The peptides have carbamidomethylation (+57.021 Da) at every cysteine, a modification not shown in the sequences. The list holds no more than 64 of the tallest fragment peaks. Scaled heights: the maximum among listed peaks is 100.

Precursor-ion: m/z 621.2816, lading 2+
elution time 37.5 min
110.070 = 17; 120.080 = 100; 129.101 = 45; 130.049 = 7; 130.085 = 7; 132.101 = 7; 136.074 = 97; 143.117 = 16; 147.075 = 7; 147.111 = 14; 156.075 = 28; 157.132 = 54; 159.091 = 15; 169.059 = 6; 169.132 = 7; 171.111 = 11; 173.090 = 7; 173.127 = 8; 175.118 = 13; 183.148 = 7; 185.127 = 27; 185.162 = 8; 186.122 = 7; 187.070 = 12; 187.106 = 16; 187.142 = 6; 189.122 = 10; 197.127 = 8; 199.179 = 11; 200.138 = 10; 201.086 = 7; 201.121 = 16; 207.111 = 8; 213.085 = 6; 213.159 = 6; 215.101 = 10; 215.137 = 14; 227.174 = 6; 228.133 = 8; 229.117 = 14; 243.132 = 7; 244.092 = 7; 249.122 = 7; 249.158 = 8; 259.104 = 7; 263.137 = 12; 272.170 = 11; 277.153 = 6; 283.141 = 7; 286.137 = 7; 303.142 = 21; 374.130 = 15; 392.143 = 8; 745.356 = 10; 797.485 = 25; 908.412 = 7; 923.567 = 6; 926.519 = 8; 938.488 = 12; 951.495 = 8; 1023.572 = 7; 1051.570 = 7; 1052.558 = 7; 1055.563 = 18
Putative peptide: EGFYNNTIFH
Match confidence: more likely than not, 75%
Other candidates: something unlisted (less likely, 25%)
Fragment matches: 120.080 imm F, 136.074 imm Y, 156.075 y1, 303.142 y2, 110.070 imm H, 187.070 b2, 745.356 y6, 908.412 y7, 169.059 b2-H2O

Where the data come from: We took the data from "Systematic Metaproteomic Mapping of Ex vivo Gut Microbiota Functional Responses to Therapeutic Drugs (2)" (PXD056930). The sample: organism: human gut metagenome; material: feces (ex vivo cultured gut microbiota). Cleaved with trypsin. The spectra come from Orbitrap Exploris 480, and fragmentation was by HCD.